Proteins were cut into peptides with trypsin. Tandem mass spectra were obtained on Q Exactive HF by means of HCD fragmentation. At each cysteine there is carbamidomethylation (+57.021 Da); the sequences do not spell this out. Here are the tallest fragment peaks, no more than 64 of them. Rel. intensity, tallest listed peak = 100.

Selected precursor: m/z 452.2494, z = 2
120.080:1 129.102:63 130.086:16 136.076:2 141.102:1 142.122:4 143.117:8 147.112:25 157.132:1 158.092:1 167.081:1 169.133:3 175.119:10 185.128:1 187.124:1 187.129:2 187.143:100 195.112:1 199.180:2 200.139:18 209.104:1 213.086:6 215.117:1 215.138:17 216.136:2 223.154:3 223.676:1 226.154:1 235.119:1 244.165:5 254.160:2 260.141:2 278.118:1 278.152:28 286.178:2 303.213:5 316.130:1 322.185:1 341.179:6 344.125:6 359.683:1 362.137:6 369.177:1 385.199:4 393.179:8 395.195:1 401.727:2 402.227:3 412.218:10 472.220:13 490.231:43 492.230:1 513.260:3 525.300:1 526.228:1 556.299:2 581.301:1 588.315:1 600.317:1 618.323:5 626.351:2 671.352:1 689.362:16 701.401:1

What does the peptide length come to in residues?
The peptide has 8 residues.

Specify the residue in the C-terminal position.
K (lysine).

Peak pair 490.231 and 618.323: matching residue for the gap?
Spacing 128.092 -> lysine (K), residue mass 128.095.

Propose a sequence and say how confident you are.
TLAKPN[+0.9840]MK
Reliability: 99%

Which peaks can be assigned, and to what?
129.102,y1-H2O
130.086,y1-NH3
147.112,y1
157.132,LA-CO internal
185.128,LA internal
187.143,a2
200.139,AK internal
213.086,PN[+0.9840] internal
215.138,b2
226.154,KP internal
260.141,y2-H2O
278.152,y2
286.178,b3
341.179,KPN[+0.9840] internal
344.125,PN[+0.9840]M internal
393.179,y3
401.727,y7^2
412.218,AKPN[+0.9840] internal
472.220,y4-H2O
490.231,y4
618.323,y5
626.351,b6
689.362,y6